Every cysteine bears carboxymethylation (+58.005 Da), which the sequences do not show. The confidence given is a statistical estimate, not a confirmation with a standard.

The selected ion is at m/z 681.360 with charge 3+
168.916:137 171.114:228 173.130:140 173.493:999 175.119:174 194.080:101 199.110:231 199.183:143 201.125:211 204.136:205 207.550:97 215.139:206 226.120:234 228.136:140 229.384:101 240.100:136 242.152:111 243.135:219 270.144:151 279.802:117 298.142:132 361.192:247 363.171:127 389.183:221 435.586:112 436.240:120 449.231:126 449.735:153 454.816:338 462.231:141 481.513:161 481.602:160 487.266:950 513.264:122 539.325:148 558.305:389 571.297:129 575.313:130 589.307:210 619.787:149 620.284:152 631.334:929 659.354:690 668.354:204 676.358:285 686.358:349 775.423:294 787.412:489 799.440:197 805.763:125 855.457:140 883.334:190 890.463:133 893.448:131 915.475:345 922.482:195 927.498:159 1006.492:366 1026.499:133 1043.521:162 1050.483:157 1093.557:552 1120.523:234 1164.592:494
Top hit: LSPGAYPTVIQQQTAPSQR, probability 0.99
Elemental formula: C89H144N26O29 | Theoretical neutral mass: 2041.0593 Da | Bond coverage: 10 of 18 | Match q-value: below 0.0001 | Neutral mass: 2041.058 Da
Peak labels:
168.916 137 ?
171.114 228 ?
173.130 140 a(2)
173.493 999 ?
175.119 174 y(1)
194.080 101 ?
199.110 231 ?
199.183 143 ?
201.125 211 b(2)
204.136 205 ?
207.550 97 ?
215.139 206 ?
226.120 234 int(PGA)
228.136 140 ?
229.384 101 ?
240.100 136 ?
242.152 111 ?
243.135 219 ?
270.144 151 ?
279.802 117 ?
298.142 132 ?
361.192 247 ?
363.171 127 ?
389.183 221 int(PGAY)
435.586 112 ?
436.240 120 ?
449.231 126 y(8)-H2O++
449.735 153 y(8)-NH3++
454.816 338 ?
462.231 141 ?
481.513 161 ?
481.602 160 ?
487.266 950 y(4)
513.264 122 y(9)-H2O++
539.325 148 int(PTVIQ)
558.305 389 y(5)
571.297 129 b(6)-H2O
575.313 130 ?
589.307 210 b(6)
619.787 149 ?
620.284 152 ?
631.334 929 ?
659.354 690 y(6)
668.354 204 b(7)-H2O
676.358 285 ?
686.358 349 b(7)
775.423 294 ?
787.412 489 b(8)
799.440 197 ?
805.763 125 ?
855.457 140 ?
883.334 190 ?
890.463 133 ?
893.448 131 ?
915.475 345 y(8)
922.482 195 ?
927.498 159 ?
1006.492 366 ?
1026.499 133 y(9)-NH3
1043.521 162 y(9)
1050.483 157 ?
1093.557 552 ?
1120.523 234 ?
1164.592 494 ?

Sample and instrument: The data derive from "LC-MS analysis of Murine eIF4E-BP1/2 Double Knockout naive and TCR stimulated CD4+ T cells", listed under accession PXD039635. The sample derives from Mus musculus. Proteomes of naive CD4+ T cells from eIF4E-BP1/2 double knockout and wild type mice are compared before and after 48 h TCR stimulation. The design tests the effect of loss of the eIF4E-binding proteins and of T cell stimulation. Sorted naive CD4+ T cells lysed in RIPA, run into a stacking gel band, reduced, alkylated, trypsin digested; nanoLC (C18, 3 h gradient) on Orbitrap Fusion, HCD. Recorded for this sample: material: CD4+ T cells. Proteolytic enzyme: trypsin. MS instrument: Orbitrap Fusion.